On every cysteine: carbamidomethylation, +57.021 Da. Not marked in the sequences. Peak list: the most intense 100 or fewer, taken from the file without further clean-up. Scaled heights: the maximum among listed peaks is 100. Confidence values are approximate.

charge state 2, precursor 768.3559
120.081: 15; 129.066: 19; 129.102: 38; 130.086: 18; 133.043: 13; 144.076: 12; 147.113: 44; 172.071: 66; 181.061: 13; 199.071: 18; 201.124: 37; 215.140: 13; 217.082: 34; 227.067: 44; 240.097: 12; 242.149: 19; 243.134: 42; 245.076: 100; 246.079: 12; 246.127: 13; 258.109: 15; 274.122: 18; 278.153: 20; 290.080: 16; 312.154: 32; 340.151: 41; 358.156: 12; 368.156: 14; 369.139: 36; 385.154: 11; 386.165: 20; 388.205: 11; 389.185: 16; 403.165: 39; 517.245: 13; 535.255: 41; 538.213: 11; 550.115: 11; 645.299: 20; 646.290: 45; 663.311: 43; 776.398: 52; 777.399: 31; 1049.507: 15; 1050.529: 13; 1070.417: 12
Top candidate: EDLECLIQEQMK
Chance of being right: 99%
Could also be: none close
Modified residues: only the fixed ones; Theoretical neutral mass: 1534.7007 Da; Explained intensity: 74%; Bond coverage: 8 of 11; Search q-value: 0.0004; Taxon: Homo sapiens; Residues whose order the peaks leave open: E1-D2, C5-L6, E9-Q10
Peaks accounted for: y1-H2O 129.102, y1-NH3 130.086, imm C(cam) 133.043, y1 147.113, int. LE-CO 215.140, a2 217.082, b2-H2O 227.067, int. QE-H2O 240.097, int. IQ 242.149, int. LE 243.134, b2 245.076, b2 isotope 246.079, int. CL-CO 246.127, int. QE 258.109, int. CL 274.122, y2 278.153, int. EC 290.080, b3-H2O 340.151, b3 358.156, int. QEQ-H2O 368.156, int. LEC-H2O 385.154, int. QEQ 386.165, y3-NH3 389.185, int. LEC 403.165, y4-H2O 517.245, y4 535.255, y5-H2O 645.299, y5-NH3 646.290, y5 663.311, y6 776.398, y6 isotope 777.399, y8 1049.507

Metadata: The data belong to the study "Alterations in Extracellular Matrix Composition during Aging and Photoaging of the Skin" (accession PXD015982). The origin of the sample is Homo sapiens. Recorded for this sample: material: skin, forearm (sun-exposed); extract: cellular fraction (NaCl/CHAPS). Peptides were generated by digestion with trypsin. Measured on LTQ Orbitrap Velos.